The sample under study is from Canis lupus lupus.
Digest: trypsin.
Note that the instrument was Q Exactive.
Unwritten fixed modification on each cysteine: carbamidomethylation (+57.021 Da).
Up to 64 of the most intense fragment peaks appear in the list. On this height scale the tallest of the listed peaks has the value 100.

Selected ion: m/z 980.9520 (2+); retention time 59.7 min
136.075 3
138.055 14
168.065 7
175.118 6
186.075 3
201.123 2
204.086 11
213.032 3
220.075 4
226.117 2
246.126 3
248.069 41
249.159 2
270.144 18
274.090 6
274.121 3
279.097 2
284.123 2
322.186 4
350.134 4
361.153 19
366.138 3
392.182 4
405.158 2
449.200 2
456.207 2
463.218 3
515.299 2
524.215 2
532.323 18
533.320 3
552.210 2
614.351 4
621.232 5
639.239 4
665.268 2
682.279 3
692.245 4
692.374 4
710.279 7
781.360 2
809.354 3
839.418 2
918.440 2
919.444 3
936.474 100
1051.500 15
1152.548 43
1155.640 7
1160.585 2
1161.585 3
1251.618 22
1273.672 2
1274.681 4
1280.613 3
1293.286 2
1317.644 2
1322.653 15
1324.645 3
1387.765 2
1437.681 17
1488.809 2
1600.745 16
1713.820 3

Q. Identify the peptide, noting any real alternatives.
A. SCIYDAVTDPFCPIFR (99%)

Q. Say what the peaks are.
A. 175.118 [y1] | 322.186 [y2] | 532.323 [y4] | 839.418 [y6] | 936.474 [y7] | 1051.500 [y8] | 1152.548 [y9] | 1251.618 [y10] | 1322.653 [y11] | 1437.681 [y12] | 1600.745 [y13] | 1713.820 [y14] | 248.069 [b2] | 361.153 [b3] | 524.215 [b4] | 639.239 [b5] | 710.279 [b6] | 809.354 [b7] | 515.299 [y4-NH3] | 919.444 [y7-NH3] | 621.232 [b5-H2O] | 220.075 [a2] | 201.123 [int. VT] | 246.126 [int. CI-CO] | 274.121 [int. CI] | 279.097 [int. YD] | 350.134 [int. YDA] | 392.182 [int. IYD] | 405.158 [int. PFC] | 449.200 [int. YDAV] | 463.218 [int. IYDA] | 552.210 [int. CIYD] | 136.075 [imm Y]

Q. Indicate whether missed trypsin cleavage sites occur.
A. Zero.

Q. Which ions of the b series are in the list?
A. b2, b3, b4, b5, b6 and b7.